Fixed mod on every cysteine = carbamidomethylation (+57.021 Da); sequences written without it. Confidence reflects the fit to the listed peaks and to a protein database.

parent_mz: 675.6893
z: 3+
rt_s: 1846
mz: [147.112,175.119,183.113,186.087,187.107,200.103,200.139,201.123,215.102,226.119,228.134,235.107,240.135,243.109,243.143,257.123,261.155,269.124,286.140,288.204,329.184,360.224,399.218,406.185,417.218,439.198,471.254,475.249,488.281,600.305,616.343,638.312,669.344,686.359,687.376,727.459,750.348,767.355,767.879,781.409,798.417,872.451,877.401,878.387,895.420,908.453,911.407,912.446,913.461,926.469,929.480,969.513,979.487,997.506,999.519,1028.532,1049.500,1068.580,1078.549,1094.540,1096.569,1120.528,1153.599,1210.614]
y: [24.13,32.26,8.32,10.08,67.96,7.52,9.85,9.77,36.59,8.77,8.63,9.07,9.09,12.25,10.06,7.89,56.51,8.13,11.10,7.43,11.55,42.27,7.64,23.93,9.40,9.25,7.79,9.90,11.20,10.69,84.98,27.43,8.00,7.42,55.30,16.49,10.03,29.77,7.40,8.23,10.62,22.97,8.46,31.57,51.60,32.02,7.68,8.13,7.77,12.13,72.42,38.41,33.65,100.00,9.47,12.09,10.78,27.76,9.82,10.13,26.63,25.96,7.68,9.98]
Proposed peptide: ESLNRPTAGAVGGQAGAQVGGK
Probability correct: 99%
Competing matches: none in contention
Mods: none | Calculated monoisotopic mass: 2024.0399 Da | Matched intensity: 65% | Cleavages seen: 13 of 21 | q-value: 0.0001 | Protein match: Tyrosine-protein kinase (DPMN_084088, A0A9D3YB46) | Location: 317-338 | Species: Dreissena polymorpha | Measured neutral mass: 2024.046 Da
Annotation:
147.112  y1
261.155  y3
360.224  y4
488.281  y5
616.343  y7
687.376  y8
872.451  y10
929.480  y11
1028.532  y12
600.305  b5
798.417  b7
926.469  b9
997.506  b10
1096.569  b11
1153.599  b12
1210.614  b13
187.107  y2-NH3
243.143  y3-H2O
471.254  y5-NH3
912.446  y11-NH3
908.453  b9-H2O
979.487  b10-H2O
1078.549  b11-H2O
969.513  a10
1068.580  a11
183.113  internal SL-H2O
186.087  internal GQ
200.103  internal QA
200.139  internal LN-CO
201.123  internal SL
228.134  internal LN
243.109  internal GGQ
257.123  internal GQA

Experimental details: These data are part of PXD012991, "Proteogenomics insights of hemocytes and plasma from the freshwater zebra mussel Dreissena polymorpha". The sample was taken from Dreissena polymorpha. Peptides were produced with trypsin as the protease. The experiment used Q Exactive as its mass spectrometer.